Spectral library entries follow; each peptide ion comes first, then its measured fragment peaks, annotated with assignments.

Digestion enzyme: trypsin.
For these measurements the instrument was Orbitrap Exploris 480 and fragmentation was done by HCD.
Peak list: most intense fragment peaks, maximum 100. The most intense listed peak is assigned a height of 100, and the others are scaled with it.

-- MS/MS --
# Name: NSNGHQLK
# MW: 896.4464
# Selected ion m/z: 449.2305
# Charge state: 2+
mass      abundance Annotation
129.066   24
129.102   94        y1-H2O
130.086   64        y1-NH3
139.050   6
147.113   97        y1
156.077   7
157.061   60
167.045   7
174.087   100       a2
184.072   11        b2-H2O
185.056   15        b2-NH3
195.088   11        int. GH
202.082   72        b2
242.150   5         int. QL
260.197   27        y2
263.161   9         y4(2+)
266.125   21        int. HQ
281.088   5
291.120   6
291.672   10        y5(2+)
299.099   6         b3-NH3
309.130   14        int. NGH
316.125   5         b3
323.146   32        int. GHQ
326.158   6
331.175   8
331.666   11
340.179   9         y6-NH3(2+)
348.692   20        y6(2+)
365.684   10
368.168   7
370.245   26        y3-H2O
371.228   33        y3-NH3
374.198   7
374.691   11
378.153   6
379.683   12
382.196   10
383.203   19        y7-H2O(2+)
383.695   28        y7-NH3(2+)
388.196   53
388.255   37        y3
392.209   53        y7(2+)
396.163   11        int. SNGH
397.200   63
402.686   6
406.145   8
409.197   5
411.198   16
414.192   8
414.687   7
420.162   9
423.200   15
423.693   14
431.712   15
432.205   28
436.230   17        int. GHQL
437.189   31        int. NGHQ
440.225   10        parent-H2O(2+)
440.717   38        parent-NH3(2+)
465.183   9
476.152   5
482.210   9         a5
493.179   12        b5-NH3
506.211   8
507.192   8
510.205   14        b5
516.195   6
517.177   6
524.222   18
525.314   37        y4
527.233   7
533.244   7
534.205   25
535.187   7
547.299   9
550.274   21
552.217   6
582.336   84        y5
604.208   9
619.295   7
620.276   7
621.236   19        b6-NH3
637.305   17
638.260   16        b6
647.290   10
661.341   9
662.329   10
679.352   22        y6-NH3
696.379   94        y6
707.349   14
717.292   6
734.323   9         b7-NH3
748.373   8
751.348   7         b7
766.386   15        y7-NH3
775.386   13
776.373   16
783.411   49        y7
793.395   51
Match probability: 99%

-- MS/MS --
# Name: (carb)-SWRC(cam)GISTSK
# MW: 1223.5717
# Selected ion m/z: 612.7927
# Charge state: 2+
mass      abundance Annotation
129.102   85        y1-H2O
130.086   46        y1-NH3
130.092   5
131.045   6         b1
143.081   8
147.113   80        y1
153.066   4
159.092   15        immonium W
159.112   5
161.092   7         int. ST-CO
171.077   14        int. ST-H2O
171.112   5         int. GI
187.086   5
189.087   7         int. ST
199.107   6
216.134   31        y2-H2O
228.134   5
234.144   99        y2
246.123   6
258.108   9
274.118   7
300.138   4
327.214   7
331.143   4         int. C(cam)GI
335.192   30        y3
345.642   6         b5(2+)
360.189   4
366.684   18
368.706   4
369.176   9
386.205   4
388.187   7
404.213   6         y4-H2O
415.192   4
422.224   36        y4
424.197   4
430.219   6
443.206   4
445.698   4         b7(2+)
446.221   4         y8-NH3(2+)
465.713   4
473.225   12        b3
535.308   5         y5
539.755   4
541.345   10
547.773   12        y9(2+)
548.758   5
556.261   4
569.283   6
569.341   51
573.278   4
573.778   9
582.289   14
590.782   5
591.290   100
592.332   7         y6
594.780   13
597.787   5
603.788   34        parent-H2O(2+)
604.285   46        parent-NH3(2+)
605.262   5         a4
633.253   4         b4
645.328   4
647.279   4
673.251   5         b5-NH3
690.277   37        b5
732.361   9
752.362   19        y7
760.357   20
775.366   45        a6
786.331   6         b6-NH3
803.362   70        b6
820.384   6
846.394   4
847.391   12
862.399   16        a7
872.379   24        b7-H2O
890.392   63        b7
891.411   15
908.463   4         y8
919.422   4
920.436   8
925.488   5
945.434   6
947.419   16
948.432   16
963.445   50        a8
973.430   19        b8-H2O
991.442   44        b8
1006.450  4
1007.468  5
1017.449  4
1034.453  6
1035.466  13
1050.475  27        a9
1053.476  5
1060.463  9         b9-H2O
1078.474  34        b9
1095.508  6
1096.481  16
Match probability: 90%

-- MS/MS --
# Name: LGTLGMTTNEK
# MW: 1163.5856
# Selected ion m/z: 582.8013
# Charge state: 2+
mass      abundance Annotation
120.081   2
129.102   3         y1-H2O
130.086   2         y1-NH3
143.118   6         a2
147.113   4         y1
159.076   4         int. GT
169.133   6
171.113   19        b2
187.144   21        int. TL-CO
189.069   1         int. GM
197.128   3         int. TL-H2O
215.139   5         int. TL
216.098   2         int. TN
226.155   15
227.139   4
228.134   3
229.118   1
240.134   1
244.093   2         int. NE
244.165   3         a3
254.150   25        b3-H2O
258.145   4         y2-H2O
272.160   30        b3
276.155   4         y2
277.119   1
290.118   1         int. GMT
311.170   2
313.223   1
329.181   2         int. GTLG
331.172   2
339.239   15
345.140   1         int. TNE
357.249   4
367.234   3         b4-H2O
373.175   4         y3-NH3
390.198   10        y3
424.255   2         b5-H2O
426.727   1
442.211   1
445.228   1
446.187   1         int. TTNE
447.224   2         y8(2+)
474.219   3         y4-NH3
487.195   1
488.742   6         y9-H2O(2+)
491.246   11        y4
508.247   1
517.252   9         y10-H2O(2+)
551.782   2
555.293   1         b6-H2O
573.794   1         parent-H2O(2+)
574.286   3         parent-NH3(2+)
575.265   2         y5-NH3
577.229   1
592.294   23        y5
599.215   1
616.240   2
617.228   1
634.247   2
644.308   1
705.322   2         y6-H2O
723.334   17        y6
744.336   1
745.318   2
762.346   5         y7-H2O
763.334   4         y7-NH3
780.356   100       y7
875.427   2         y8-H2O
876.419   1         y8-NH3
893.439   24        y8
976.478   1         y9-H2O
994.487   7         y9
1033.496  5         y10-H2O
1051.508  22        y10
Match probability: 99%